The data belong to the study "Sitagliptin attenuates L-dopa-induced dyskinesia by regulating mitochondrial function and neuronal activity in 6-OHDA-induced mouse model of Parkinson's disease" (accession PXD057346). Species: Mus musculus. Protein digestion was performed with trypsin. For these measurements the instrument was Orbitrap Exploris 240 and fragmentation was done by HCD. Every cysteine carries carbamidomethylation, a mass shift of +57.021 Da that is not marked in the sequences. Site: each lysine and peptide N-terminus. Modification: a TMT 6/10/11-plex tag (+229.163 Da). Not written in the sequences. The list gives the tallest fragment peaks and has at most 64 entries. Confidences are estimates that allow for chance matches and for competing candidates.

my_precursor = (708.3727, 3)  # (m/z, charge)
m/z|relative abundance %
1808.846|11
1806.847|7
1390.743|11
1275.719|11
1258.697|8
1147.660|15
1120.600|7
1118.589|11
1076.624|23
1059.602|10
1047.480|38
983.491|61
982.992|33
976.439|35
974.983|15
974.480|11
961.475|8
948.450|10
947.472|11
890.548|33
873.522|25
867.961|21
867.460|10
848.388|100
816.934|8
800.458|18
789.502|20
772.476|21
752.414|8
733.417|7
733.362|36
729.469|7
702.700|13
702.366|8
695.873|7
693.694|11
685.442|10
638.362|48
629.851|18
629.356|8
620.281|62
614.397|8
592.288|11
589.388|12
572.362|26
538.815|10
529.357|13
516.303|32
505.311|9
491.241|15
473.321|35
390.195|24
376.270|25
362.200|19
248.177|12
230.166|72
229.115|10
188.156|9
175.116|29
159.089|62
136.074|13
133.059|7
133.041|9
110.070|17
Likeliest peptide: CTELN[Deamidated]QAWTSLGKR (prob. 0.99)
Mods: deamidation on N5
Molecular formula: C86[13C]8H153N23[15N]2O28S
Share of listed intensity explained: 70%
Bonds covered: 11 of 13
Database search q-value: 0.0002
Source protein: Spectrin alpha chain, non-erythrocytic 1 (Sptan1, P16546)
Location: 1314-1327
Peak annotations:
133.041 imm(C(cam))
159.089 imm(W)
175.116 y1
229.115 internal-LN[Deamidated]
230.166 intact tag
362.200 a1
390.195 b1
491.241 b2
538.815 y7 2+
572.362 y3-NH3
589.388 y3
592.288 a3
620.281 b3
629.356 y9-H2O 2+
629.851 y9-NH3 2+
638.362 y9 2+
685.442 y4-NH3
695.873 y10 2+
702.366 p-H2O 3+
702.700 p-NH3 3+
733.362 b4
752.414 y11 2+
772.476 y5-NH3
789.502 y5
816.934 y12 2+
848.388 b5
867.460 y13 2+
867.961 y13 2+ iso1
873.522 y6-NH3
890.548 y6
948.450 a6
976.439 b6
1047.480 b7
1059.602 y7-NH3
1076.624 y7
1147.660 y8
1258.697 y9-NH3
1275.719 y9
1390.743 y10